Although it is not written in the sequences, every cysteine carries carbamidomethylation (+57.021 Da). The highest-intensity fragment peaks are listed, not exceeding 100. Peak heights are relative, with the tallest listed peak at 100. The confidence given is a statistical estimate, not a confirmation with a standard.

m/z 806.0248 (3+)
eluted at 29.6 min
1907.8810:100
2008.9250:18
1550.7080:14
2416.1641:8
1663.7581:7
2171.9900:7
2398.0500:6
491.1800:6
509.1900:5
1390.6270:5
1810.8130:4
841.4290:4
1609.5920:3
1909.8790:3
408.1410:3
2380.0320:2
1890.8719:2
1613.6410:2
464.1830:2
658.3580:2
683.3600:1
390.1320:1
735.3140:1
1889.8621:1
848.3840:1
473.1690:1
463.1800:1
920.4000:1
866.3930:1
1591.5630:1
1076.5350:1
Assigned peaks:
683.3600: y6
841.4290: y8 +GT
1390.6270: y13
1663.7581: y15 +IC
1810.8130: y16 +F
1907.8810: y17 +P
2008.9250: y18 +T
2171.9900: y19 +Y
408.1410: b3 +EDY
509.1900: b4 +T
866.3930: b7 +PFI
1889.8621: y17-H2O
390.1320: b3-H2O
491.1800: b4-H2O
848.3840: b7-H2O
1890.8719: y17-H2O M+1
Proposed peptides: {"EDYTPFICGEESFGTGSNHIR": "90%"}
Chemical formula: C104H150N28O37S; Calculated monoisotopic mass: 2415.0437 Da; Bonds covered: 9 of 20; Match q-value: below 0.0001; Observed mass: 2415.053 Da; Order not shown by the fragments: E1-D2, G9-F13, G14-T15, G16-R21

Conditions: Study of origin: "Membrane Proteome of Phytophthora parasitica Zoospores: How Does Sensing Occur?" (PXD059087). Source organism: Phytophthora nicotianae. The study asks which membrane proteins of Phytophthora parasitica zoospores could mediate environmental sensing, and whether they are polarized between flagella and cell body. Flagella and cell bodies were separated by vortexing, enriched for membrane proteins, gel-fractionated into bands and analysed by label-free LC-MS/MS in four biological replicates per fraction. Sample details: material: zoospore flagella membrane fraction; time: zoospore stage; medium: V8 liquid medium, then 2% water agar for 7 days, zoospores released in water; extract: membrane-enriched (Mem-PER), SDS-PAGE gel band in-gel tryptic digest. The proteins had been digested by trypsin. Spectrometer: timsTOF Pro.